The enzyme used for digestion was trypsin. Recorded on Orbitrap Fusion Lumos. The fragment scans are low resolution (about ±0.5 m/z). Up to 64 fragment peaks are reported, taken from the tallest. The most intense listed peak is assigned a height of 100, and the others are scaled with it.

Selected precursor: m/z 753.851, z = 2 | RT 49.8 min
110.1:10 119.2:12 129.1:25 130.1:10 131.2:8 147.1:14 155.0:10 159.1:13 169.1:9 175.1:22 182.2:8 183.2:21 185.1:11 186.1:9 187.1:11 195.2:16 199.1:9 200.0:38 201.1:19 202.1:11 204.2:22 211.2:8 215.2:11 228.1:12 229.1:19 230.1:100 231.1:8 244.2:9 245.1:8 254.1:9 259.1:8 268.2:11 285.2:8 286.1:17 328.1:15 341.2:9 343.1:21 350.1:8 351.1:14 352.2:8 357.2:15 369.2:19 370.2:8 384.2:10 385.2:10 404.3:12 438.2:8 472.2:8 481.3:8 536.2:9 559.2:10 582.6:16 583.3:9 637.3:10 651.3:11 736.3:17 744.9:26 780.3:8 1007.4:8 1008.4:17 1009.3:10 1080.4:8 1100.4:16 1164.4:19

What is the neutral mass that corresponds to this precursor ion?
Take the m/z, subtract 1.00728, multiply what remains by 2, and you get 1505.687 Da.

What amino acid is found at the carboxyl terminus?
Lysine, K.

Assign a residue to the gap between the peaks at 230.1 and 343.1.
The spacing comes out at 113.0. That corresponds to leucine or isoleucine (L/I), residue mass 113.1.

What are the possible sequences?
TQLPGMVEDAM(ox)NGK
Match probability: 99%

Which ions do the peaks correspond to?
147.1: y_1, 204.2: y_2, 536.2: y_5, 651.3: y_6, 780.3: y_7, 1164.4: y_11, 230.1: b_2, 343.1: b_3, 129.1: y_1-18, 187.1: y_2-17, 744.9: p-18^2